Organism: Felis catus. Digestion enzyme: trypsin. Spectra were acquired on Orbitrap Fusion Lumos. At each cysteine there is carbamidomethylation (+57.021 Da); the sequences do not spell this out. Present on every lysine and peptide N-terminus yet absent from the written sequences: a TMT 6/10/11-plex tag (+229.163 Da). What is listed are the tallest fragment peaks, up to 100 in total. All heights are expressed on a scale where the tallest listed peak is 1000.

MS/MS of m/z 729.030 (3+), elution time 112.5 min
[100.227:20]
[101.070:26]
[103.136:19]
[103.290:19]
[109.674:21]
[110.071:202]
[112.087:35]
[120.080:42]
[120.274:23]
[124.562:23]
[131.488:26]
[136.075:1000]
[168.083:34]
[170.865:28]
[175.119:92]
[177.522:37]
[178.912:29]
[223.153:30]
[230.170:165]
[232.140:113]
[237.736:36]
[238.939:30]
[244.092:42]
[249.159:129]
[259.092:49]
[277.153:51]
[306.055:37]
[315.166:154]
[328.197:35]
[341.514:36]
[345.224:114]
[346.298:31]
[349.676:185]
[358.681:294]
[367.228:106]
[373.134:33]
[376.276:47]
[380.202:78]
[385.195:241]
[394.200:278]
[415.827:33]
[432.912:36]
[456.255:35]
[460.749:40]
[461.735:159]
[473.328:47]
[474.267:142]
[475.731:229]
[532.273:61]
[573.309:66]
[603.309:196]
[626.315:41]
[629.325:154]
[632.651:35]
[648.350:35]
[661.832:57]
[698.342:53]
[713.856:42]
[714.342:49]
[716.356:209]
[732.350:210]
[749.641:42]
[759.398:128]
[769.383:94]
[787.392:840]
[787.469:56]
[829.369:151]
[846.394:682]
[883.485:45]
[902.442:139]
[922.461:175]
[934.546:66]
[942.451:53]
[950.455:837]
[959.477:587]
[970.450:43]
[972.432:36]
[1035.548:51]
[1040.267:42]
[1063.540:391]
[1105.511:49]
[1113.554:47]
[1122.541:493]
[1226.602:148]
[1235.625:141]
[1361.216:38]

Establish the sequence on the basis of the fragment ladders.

Precursor (3+) at m/z 729.030: neutral mass 2184.068 Da.

y ladder, read from the C-terminal end, beginning with water plus a proton (19.018):
y1 175.119: +156.101 = R
y2 232.140: +57.021 = G
y3 345.224: +113.084 = L/I
y4 474.267: +129.043 = E
y5 603.309: +129.042 = E
y6 732.350: +129.041 = E
y7 846.394: +114.044 = N
y8 959.477: +113.083 = L/I
y9 1122.541: +163.064 = Y
y10 1235.625: +113.084 = L/I
Last y -> MH+ (whole peptide): 949.45 = residues left unassigned

b series read N-terminus first; origin at a proton (1.007):
b1 367.228: +366.221 = H with the terminal +229.16
b3 629.325: +262.097 = a gap that could be D + F, or M + M
b4 716.356: +87.031 = S
b5 787.392: +71.036 = A
b6 950.455: +163.063 = Y
b7 1063.540: +113.085 = L/I
b8 1226.602: +163.062 = Y

Reading, N- to C-terminus: H<262.097>SAYLYLNEEELGR (unresolved stretches are given as masses). Each L may be isoleucine.

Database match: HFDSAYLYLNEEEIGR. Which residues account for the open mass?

FD weighs 262.095, for the gap of 262.097.
Peptide mass: 2184.069 Da (calculated).

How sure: secure
Peak labels: 110.071: imm H, 112.087: imm R-NH3, 120.080: imm F, 136.075: imm Y, 175.119: y1, 230.170: intact tag, 232.140: y2, 244.092: int(NE), 249.159: int(YL-CO), 259.092: int(EE), 277.153: int(YL), 315.166: b3^2+, 328.197: y3-NH3, 345.224: y3, 349.676: b4-H2O^2+, 358.681: b4^2+, 367.228: b1, 373.134: int(NEE), 385.195: b5-H2O^2+, 394.200: b5^2+, 456.255: y4-H2O, 474.267: y4, 475.731: b6^2+, 532.273: b7^2+, 603.309: y5, 629.325: b3, 698.342: b4-H2O, 714.342: y6-H2O, 716.356: b4, 732.350: y6, 759.398: a5, 769.383: b5-H2O, 787.392: b5, 829.369: y7-NH3, 846.394: y7, 922.461: a6, 942.451: y8-NH3, 950.455: b6, 959.477: y8, 1035.548: a7, 1063.540: b7, 1105.511: y9-NH3, 1122.541: y9, 1226.602: b8, 1235.625: y10